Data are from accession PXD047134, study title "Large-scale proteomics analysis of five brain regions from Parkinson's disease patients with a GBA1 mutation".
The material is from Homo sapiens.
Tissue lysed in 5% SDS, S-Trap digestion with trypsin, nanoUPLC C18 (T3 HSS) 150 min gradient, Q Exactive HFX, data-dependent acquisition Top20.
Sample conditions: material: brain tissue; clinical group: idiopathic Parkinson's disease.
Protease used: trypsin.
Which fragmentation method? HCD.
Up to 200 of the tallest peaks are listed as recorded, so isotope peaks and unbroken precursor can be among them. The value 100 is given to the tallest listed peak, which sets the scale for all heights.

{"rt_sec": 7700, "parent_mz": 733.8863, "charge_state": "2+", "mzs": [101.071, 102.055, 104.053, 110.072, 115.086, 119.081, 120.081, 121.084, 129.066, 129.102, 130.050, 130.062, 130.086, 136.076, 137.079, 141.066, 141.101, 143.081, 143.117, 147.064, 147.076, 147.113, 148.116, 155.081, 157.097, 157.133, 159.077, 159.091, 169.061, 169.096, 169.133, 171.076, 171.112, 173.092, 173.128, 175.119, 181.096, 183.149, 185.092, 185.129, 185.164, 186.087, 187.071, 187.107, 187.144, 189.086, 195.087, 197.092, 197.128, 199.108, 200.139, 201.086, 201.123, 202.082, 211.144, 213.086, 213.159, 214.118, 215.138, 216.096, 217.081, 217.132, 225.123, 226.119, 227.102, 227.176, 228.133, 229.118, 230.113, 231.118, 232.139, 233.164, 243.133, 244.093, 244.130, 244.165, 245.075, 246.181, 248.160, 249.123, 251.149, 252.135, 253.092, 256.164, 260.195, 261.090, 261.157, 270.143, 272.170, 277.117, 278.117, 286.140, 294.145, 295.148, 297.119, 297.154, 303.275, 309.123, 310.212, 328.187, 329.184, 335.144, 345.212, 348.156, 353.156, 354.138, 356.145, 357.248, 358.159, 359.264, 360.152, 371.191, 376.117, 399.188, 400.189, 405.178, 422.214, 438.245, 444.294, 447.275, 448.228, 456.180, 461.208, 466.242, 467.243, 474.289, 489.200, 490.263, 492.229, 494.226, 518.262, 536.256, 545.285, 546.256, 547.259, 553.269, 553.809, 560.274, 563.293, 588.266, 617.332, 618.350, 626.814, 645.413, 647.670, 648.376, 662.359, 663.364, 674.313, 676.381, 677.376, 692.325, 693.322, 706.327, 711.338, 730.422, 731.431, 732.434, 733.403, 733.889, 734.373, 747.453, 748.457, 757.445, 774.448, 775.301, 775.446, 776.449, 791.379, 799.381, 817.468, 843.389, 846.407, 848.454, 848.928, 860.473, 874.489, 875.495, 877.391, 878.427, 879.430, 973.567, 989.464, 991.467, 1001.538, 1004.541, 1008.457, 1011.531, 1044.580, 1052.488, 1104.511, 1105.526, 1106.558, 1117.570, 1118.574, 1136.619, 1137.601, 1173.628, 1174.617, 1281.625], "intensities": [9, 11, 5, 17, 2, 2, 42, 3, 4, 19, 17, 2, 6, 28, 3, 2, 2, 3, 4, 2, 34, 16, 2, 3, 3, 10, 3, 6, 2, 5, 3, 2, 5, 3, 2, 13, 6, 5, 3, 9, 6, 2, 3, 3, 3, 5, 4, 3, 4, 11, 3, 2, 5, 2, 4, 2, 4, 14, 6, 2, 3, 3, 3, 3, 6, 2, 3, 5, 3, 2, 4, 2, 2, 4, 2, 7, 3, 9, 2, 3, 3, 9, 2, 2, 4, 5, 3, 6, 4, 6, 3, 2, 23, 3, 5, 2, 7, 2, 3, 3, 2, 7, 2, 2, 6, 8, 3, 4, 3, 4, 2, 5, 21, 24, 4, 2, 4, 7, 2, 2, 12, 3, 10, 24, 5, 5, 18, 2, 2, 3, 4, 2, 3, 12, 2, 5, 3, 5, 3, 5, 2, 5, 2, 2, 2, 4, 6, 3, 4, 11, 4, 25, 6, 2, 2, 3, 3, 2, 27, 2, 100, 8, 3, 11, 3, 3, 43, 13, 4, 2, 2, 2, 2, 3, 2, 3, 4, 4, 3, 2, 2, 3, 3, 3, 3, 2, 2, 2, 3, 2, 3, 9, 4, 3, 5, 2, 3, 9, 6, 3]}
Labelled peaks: 147.076 (y1 +Q); 294.145 (y2 +F); 494.226 (y4 +AE); 692.325 (y6 +PT); 1001.538 (y9 +PIV); 195.087 (b2 +HG); 353.156 (b4 +GT); 466.242 (b5 +I); 563.293 (b6 +P); 676.381 (b7 +I); 775.446 (b8 +V); 1044.580 (b11 +PTA); 1173.628 (b12 +E); 129.066 (y1-H2O); 130.050 (y1-NH3); 277.117 (y2-NH3); 405.178 (y3-H2O); 674.313 (y6-H2O); 335.144 (b4-H2O); 448.228 (b5-H2O); 545.285 (b6-H2O); 757.445 (b8-H2O); 438.245 (a5); 747.453 (a8); 733.889 (precursor^2+); 216.096 (internal GGT); 252.135 (internal PTA-H2O); 270.143 (internal PTA); 310.212 (internal PIV); 329.184 (internal GGTI); 348.156 (internal AEF); 399.188 (internal PTAE); 546.256 (internal PTAEF); 101.071 (immonium Q); 102.055 (immonium E); 110.072 (immonium H); 120.081 (immonium F); 121.084 (immonium F isotope); 295.148 (y2 isotope); 400.189 (internal PTAE isotope); 467.243 (b5 isotope); 547.259 (internal PTAEF isotope); 693.322 (y6 isotope); 748.457 (a8 isotope); 776.449 (b8 isotope)
Hits:
1. HGGTIPIVPTAEFQ (confident)
Theoretical neutral mass: 1465.7565 Da; Precursor error: +1.0 ppm; Matched intensity: 37%; Backbone bonds with an ion: 10 of 13; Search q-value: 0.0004; Neutral mass: 1465.758 Da; Specificity: one end was not made by the enzyme; Residues whose order the peaks leave open: H1-G2, G3-T4, P9-T10